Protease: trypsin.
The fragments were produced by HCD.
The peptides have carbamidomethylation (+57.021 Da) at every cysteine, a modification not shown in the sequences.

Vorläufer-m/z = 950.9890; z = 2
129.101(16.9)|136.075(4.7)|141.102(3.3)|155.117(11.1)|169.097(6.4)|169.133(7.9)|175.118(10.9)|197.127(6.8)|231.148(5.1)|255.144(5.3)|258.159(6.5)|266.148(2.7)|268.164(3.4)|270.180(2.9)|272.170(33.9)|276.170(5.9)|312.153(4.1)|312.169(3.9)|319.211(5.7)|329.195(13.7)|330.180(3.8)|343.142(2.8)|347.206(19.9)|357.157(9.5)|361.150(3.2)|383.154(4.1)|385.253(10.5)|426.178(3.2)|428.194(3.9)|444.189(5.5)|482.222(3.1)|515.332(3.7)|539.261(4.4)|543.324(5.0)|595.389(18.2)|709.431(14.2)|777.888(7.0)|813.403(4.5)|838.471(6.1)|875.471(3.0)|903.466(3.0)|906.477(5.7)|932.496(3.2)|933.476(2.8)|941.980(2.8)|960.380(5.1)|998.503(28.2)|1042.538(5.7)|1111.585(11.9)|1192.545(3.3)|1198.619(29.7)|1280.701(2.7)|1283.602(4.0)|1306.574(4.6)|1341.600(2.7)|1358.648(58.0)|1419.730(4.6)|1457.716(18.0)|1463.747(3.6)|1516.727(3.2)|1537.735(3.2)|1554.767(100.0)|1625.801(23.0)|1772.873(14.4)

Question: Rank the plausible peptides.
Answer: KFAPVCSICENPIIPR (high, 99%)

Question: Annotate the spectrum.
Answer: 141.102 -> int AP-CO | 169.097 -> int AP | 169.133 -> int PV-CO | 175.118 -> y(1) | 197.127 -> int PV | 255.144 -> y(2)-NH3 | 258.159 -> b(2)-H2O | 268.164 -> int APV | 272.170 -> y(2) | 276.170 -> b(2) | 319.211 -> a(3) | 329.195 -> b(3)-H2O | 330.180 -> b(3)-NH3 | 343.142 -> int CSI-H2O | 347.206 -> b(3) | 357.157 -> int PVC | 361.150 -> int CSI | 385.253 -> y(3) | 428.194 -> int APVC | 444.189 -> int PVCS | 515.332 -> a(5) | 543.324 -> b(5) | 595.389 -> y(5) | 709.431 -> y(6) | 777.888 -> y(13)++ | 813.403 -> y(14)++ | 838.471 -> y(7) | 875.471 -> a(8) | 903.466 -> b(8) | 941.980 -> prec-H2O++ | 998.503 -> y(8) | 1111.585 -> y(9) | 1192.545 -> b(10) | 1198.619 -> y(10) | 1306.574 -> b(11) | 1358.648 -> y(11) | 1457.716 -> y(12) | 1516.727 -> b(13) | 1537.735 -> y(13)-NH3 | 1554.767 -> y(13) | 1625.801 -> y(14) | 1772.873 -> y(15)

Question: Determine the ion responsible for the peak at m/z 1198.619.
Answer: Ion: y(10). m/z: 1198.619. Corresponds to the last 10 residues (SICENPIIPR), charge 1+.

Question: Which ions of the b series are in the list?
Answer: b2, b3, b5, b8, b10, b11 and b13.

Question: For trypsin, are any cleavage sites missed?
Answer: The chain stayed uncut after K1, which makes 1.

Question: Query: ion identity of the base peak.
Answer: That peak, m/z 1554.767, is y(13): the last 13 residues (PVCSICENPIIPR), charge 1+.